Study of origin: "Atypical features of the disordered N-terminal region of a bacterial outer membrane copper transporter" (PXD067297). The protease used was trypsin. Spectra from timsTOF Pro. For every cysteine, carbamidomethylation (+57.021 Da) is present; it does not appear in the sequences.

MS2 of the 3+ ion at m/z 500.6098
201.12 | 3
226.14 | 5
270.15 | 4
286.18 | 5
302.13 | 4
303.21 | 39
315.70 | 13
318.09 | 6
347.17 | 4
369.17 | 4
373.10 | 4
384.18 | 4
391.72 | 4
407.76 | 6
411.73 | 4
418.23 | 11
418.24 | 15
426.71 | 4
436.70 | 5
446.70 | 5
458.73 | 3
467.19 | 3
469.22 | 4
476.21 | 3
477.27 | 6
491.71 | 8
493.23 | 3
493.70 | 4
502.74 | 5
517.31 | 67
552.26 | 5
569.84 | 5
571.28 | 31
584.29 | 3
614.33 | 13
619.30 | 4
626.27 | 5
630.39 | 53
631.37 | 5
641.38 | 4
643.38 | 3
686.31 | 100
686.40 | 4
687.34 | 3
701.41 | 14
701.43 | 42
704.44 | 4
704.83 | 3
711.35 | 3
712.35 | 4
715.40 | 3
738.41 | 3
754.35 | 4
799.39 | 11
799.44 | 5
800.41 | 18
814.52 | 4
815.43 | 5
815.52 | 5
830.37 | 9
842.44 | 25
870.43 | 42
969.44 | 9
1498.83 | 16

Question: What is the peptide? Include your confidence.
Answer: {"RLDDADLAIVDKR": "99%"}

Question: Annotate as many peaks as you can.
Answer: [(303.21, "y2+"), (418.24, "y3+"), (517.31, "y4+"), (630.39, "y5+"), (315.70, "y5++"), (701.43, "y6+"), (814.52, "y7+"), (407.76, "y7++"), (571.28, "b5+"), (686.31, "b6+"), (799.39, "b7+"), (870.43, "b8+"), (286.18, "y2-NH3+"), (426.71, "b8-H2O++"), (842.44, "a8+")]

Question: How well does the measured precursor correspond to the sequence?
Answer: Calculated m/z: 500.6107; error: -1.9 ppm.

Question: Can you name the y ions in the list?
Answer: y2, y3, y4, y5, y6 and y7.